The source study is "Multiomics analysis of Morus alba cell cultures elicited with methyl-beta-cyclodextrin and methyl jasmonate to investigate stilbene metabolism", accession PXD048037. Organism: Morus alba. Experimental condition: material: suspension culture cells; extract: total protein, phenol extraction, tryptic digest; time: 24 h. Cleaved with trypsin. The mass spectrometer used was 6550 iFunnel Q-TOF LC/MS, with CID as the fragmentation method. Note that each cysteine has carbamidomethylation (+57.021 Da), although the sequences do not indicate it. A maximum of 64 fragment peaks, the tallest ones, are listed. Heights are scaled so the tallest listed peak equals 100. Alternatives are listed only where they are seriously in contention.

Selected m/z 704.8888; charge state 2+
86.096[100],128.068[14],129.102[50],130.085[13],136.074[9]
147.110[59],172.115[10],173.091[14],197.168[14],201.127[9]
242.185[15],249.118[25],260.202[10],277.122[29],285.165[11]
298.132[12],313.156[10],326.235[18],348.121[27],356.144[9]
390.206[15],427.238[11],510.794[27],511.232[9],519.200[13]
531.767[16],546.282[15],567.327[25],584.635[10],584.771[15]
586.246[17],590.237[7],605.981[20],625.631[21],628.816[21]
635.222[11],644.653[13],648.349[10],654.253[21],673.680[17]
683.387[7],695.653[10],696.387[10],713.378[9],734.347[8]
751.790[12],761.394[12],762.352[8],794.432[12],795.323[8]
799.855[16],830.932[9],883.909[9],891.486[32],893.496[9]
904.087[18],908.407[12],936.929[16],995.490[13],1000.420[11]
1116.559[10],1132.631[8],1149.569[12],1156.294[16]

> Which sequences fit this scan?
FELKPEEYILK (0.99)

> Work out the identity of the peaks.
147.110  y1
794.432  y6
891.486  y7
277.122  b2
390.206  b3
1149.569  b9
129.102  y1-H2O
130.085  y1-NH3
242.185  y2-H2O
648.349  y5-NH3
696.387  precursor-NH3(2+)
356.144  int. PEE
86.096  Imm-L/I
136.074  Imm-Y

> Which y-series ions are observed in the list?
y1, y6 and y7.

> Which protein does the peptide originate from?
Aspartic proteinase (L484_008067, W9RRG4, Morus notabilis), residues 451 to 461.